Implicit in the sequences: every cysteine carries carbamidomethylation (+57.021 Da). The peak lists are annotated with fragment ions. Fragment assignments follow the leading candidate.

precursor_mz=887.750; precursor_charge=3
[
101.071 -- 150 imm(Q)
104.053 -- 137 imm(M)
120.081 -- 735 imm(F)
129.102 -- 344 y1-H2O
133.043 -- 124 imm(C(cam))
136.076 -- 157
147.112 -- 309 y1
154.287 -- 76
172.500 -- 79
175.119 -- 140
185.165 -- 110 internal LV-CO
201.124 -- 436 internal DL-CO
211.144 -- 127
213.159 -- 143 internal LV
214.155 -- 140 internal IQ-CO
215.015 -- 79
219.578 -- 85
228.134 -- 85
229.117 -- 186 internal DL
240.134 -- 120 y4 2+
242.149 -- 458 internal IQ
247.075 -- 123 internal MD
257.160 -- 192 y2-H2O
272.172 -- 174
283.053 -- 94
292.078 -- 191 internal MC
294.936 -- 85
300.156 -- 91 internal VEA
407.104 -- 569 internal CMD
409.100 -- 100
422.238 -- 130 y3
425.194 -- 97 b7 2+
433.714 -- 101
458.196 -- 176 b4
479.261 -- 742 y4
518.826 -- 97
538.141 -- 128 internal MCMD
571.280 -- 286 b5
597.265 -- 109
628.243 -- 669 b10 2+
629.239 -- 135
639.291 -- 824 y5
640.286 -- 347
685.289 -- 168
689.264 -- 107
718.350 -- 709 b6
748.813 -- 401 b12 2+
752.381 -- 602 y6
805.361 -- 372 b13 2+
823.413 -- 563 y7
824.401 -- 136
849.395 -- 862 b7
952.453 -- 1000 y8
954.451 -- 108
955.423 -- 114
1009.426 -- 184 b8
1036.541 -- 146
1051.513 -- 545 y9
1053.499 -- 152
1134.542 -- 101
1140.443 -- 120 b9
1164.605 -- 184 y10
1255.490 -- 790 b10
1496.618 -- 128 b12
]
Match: RGEDLFMCMDIQLVEALCGFQK with an M+1 precursor
Estimated probability: 0.90
Also possible: none
Chemical formula: C114H182N30O35S4
Theoretical neutral mass: 2659.2267 Da
Intensity explained: 82%
Bonds covered: 16 of 21
Protein match: DnaJ homolog subfamily A member 1 (DNAJA1, P31689)
Protein's organism: Homo sapiens
Observed mass: 2660.228 Da (M+1 peak)
Residues whose order the peaks leave open: R1-D4, I11-Q12, F20-Q21

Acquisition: Origin (species): Homo sapiens. Conditions of this sample: material: prostate tissue, FFPE radical prostatectomy; method: Super-SILAC spike-in standard, Q Exactive; extract: whole cell protein extract, FASP digest, SAX fractionation. The peptides come from proteins digested with trypsin. Fragmentation used: HCD.